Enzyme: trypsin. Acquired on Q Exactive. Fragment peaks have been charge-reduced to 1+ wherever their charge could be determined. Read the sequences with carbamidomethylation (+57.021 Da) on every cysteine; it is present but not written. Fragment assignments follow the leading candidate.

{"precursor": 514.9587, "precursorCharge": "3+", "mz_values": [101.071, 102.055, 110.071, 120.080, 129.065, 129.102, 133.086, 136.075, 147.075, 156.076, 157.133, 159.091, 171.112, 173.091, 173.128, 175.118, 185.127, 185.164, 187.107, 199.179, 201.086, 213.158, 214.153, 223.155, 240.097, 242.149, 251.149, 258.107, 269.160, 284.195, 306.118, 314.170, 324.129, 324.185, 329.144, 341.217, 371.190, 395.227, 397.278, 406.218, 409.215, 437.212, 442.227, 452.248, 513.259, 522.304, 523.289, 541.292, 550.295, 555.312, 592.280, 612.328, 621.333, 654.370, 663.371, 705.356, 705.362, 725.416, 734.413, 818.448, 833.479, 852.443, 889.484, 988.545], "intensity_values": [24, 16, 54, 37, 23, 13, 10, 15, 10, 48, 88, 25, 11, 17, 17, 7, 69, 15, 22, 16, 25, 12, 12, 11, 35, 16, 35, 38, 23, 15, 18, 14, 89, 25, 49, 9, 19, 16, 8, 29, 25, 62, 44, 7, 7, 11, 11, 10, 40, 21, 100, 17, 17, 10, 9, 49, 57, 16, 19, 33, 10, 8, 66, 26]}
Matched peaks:
- y1, 156.08
- y2, 269.16
- y3, 406.22
- y5, 592.28
- y6, 705.36
- y7, 818.45
- y8, 889.48
- y9, 988.55
- b2, 185.13
- b3, 314.17
- b4, 442.23
- b5, 555.31
- b7, 725.42
- y2-H2O, 251.15
- a2, 157.13
- internal VA, 171.11
- internal AE-CO, 173.09
- internal LV-CO, 185.16
- internal AE, 201.09
- internal LV, 213.16
- internal QL-CO, 214.15
- internal EQ-H2O, 240.10
- internal QL, 242.15
- internal EQ, 258.11
- internal LVA, 284.20
- internal GEH-H2O, 306.12
- internal GEH, 324.13
- internal AEQ, 329.14
- internal QLV, 341.22
- internal EQL, 371.19
- internal LVAL, 397.28
- internal IGEH, 437.21
- Q immonium, 101.07
- E immonium, 102.06
- H immonium, 110.07
Proposed peptides:
#1 IAEQLVALIGEHLH (almost certain, 99%)
Modifications: none; Elemental formula: C70H115N19O20; Monoisotopic mass: 1541.8566 Da; Share of listed intensity explained: 71%; Backbone bonds with an ion: 11 of 13; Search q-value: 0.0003; Stretches of unproven order: I1-A2, G10-E11